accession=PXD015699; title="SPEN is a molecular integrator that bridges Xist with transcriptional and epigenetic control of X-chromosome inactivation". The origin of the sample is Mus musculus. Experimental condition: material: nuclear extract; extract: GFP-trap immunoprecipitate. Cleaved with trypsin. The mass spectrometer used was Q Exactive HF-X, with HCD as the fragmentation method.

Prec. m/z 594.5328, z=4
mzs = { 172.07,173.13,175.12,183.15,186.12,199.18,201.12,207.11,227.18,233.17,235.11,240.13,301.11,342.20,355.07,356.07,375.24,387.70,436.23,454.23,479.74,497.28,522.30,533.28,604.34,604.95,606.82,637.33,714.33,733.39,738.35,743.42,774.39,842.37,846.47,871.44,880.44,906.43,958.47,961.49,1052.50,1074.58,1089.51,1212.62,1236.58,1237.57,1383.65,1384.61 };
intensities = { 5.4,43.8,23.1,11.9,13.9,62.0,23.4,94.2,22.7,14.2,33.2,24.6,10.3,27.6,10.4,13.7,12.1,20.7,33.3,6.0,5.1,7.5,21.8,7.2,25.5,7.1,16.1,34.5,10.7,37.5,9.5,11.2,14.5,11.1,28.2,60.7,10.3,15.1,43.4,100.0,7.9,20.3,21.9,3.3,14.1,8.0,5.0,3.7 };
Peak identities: 175.12 = y1 +R | 375.24 = y3 +VT | 522.30 = y4 +F | 637.33 = y5 +D | 774.39 = y6 +H | 387.70 = y6++ | 871.44 = y7 +P | 436.23 = y7++ | 958.47 = y8 +S | 479.74 = y8++ | 1089.51 = y9 +M | 1236.58 = y10 +F | 1383.65 = y11 +F | 842.37 = y14++ +NGE | 906.43 = y15++ +K | 714.33 = y18+++ +SIE | 235.11 = b2 +YA | 207.11 = a2 | 172.07 = int(NG) | 173.13 = int(SI-CO) | 201.12 = int(SI) | 301.11 = int(NGE)
Ranked matches:
  YASIEKNGEFFMSPHDFVTR, secure
PTMs: none; Formula: C108H155N27O32S; Calculated mass: 2374.1052 Da; Bonds covered: 13 of 19; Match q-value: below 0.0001; Measured neutral mass: 2374.102 Da; Residues whose order the peaks leave open: Y1-A2, S3-E5, N7-E9, V18-T19